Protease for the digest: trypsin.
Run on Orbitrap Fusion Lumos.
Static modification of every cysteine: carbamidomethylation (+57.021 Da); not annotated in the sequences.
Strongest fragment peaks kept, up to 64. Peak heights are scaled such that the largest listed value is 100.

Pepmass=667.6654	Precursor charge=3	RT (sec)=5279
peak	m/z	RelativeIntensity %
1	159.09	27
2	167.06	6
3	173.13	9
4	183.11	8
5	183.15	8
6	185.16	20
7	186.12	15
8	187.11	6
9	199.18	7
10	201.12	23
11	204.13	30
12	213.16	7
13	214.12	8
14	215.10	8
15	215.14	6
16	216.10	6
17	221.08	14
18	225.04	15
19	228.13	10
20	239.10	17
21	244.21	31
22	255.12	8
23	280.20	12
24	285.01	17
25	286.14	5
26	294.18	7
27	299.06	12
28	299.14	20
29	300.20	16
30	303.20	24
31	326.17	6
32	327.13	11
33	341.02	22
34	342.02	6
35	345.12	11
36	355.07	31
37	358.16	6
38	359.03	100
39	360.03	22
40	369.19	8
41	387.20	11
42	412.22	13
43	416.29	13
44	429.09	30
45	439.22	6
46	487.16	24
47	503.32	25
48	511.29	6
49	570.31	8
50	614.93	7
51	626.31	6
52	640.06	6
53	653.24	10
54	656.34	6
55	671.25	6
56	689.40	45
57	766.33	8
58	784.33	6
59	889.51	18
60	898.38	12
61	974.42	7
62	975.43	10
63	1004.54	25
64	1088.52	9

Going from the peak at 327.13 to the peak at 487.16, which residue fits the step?
Gap 160.03: cysteine (C) with carbamidomethylation, residue mass 160.03.

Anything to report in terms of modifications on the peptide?
No, nothing to report.

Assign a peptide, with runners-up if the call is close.
YYCPSINVDSLWSLVGK, 99%

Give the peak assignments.
204.13 [y2], 303.20 [y3], 416.29 [y4], 503.32 [y5], 689.40 [y6], 889.51 [y8], 1004.54 [y9], 327.13 [b2], 487.16 [b3], 671.25 [b5], 784.33 [b6], 898.38 [b7], 186.12 [y2-H2O], 187.11 [y2-NH3], 653.24 [b5-H2O], 766.33 [b6-H2O], 299.14 [a2], 345.12 [internal-CPS], 369.19 [internal-SLW-H2O], 387.20 [internal-SLW], 412.22 [internal-PSIN], 511.29 [internal-PSINV], 626.31 [internal-PSINVD], 159.09 [imm W]

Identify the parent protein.
Large ribosomal subunit protein uL15A (rpl27a-1, Q9BI06), residues 68 to 84 (other genes whose proteins hold it: 2).

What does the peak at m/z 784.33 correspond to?
The annotation at m/z 784.33 is b6, which stands for the first 6 residues (YYCPSI), charge 1+.

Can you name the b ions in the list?
b2, b3, b5, b6 and b7.